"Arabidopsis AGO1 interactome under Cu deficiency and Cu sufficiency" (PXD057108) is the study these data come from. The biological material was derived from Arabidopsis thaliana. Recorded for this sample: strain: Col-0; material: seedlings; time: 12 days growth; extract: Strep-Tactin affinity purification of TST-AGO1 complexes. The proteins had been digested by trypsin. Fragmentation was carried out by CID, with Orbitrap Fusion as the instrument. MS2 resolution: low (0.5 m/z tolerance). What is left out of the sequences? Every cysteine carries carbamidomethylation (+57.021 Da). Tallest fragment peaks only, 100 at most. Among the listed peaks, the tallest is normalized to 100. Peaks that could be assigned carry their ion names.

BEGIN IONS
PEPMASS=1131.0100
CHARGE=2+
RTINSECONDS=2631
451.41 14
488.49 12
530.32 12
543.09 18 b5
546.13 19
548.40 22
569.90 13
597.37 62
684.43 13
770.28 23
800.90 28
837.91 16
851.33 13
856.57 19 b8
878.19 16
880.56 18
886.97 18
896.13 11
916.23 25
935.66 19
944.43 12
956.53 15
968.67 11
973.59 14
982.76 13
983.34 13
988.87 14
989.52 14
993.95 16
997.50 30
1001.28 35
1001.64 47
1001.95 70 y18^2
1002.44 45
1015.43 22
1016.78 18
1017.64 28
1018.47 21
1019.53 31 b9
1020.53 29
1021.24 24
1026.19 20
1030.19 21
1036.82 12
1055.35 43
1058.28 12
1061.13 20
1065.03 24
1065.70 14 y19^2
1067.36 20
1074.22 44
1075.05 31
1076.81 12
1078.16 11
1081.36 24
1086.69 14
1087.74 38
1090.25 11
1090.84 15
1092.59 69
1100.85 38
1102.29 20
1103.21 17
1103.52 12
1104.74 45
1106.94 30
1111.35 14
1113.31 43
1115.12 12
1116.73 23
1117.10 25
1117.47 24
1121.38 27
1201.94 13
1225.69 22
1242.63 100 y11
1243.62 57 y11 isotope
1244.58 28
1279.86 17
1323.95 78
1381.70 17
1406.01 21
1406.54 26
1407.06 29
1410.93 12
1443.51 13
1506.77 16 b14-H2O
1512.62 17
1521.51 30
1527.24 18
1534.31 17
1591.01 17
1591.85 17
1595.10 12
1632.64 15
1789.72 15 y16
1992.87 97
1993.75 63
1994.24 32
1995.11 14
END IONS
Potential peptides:
* MQPDAQGKYPYTGSLDCAMK (very strong, 99%)
Chemical formula: C96H149N25O32S3; Monoisotopic mass: 2259.9963 Da; Error: +4.1 ppm; Measured neutral mass: 2260.005 Da; Order not shown by the fragments: P3-D4, Q6-K8, P10-K20